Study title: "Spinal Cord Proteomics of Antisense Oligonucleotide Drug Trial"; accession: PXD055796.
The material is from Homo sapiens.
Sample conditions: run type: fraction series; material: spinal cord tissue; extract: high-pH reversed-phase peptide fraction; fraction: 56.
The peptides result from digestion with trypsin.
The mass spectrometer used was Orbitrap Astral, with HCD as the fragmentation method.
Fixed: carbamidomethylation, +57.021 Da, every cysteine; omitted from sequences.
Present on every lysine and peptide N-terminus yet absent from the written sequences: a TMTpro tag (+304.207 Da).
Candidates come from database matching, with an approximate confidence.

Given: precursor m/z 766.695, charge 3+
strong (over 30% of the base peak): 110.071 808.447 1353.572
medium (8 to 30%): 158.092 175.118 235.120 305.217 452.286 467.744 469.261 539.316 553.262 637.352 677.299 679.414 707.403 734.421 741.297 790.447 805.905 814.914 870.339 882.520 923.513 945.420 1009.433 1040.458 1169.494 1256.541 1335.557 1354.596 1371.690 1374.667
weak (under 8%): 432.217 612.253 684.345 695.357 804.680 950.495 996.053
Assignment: FSPATHPSEGLEENYCR - 0.99
Modified residues: only the fixed ones; Elemental formula: C93[13C]7H149N25[15N]2O33S; Theoretical neutral mass: 2297.0707 Da; Matched intensity: 68%; Cleavages seen: 12 of 16; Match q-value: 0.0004; Protein match: Plasminogen (PLG, P00747); Residues: 137-153; Species: Homo sapiens; Precursor neutral mass: 2297.063 Da; Stretches of unproven order: P3-A4, G10-L11, N14-C16
Annotated peaks:
175.12 → y1 +R
612.25 → y4 +NYC
741.30 → y5 +E
870.34 → y6 +E
1040.46 → y8 +GL
1169.49 → y9 +E
1256.54 → y10 +S
1353.57 → y11 +P
677.30 → y11++
452.29 → b1 +F
539.32 → b2 +S
707.40 → b4 +PA
808.45 → b5 +T
158.09 → y1-NH3
1335.56 → y11-H2O
790.45 → b5-H2O
235.12 → int(HP)
110.07 → imm(H)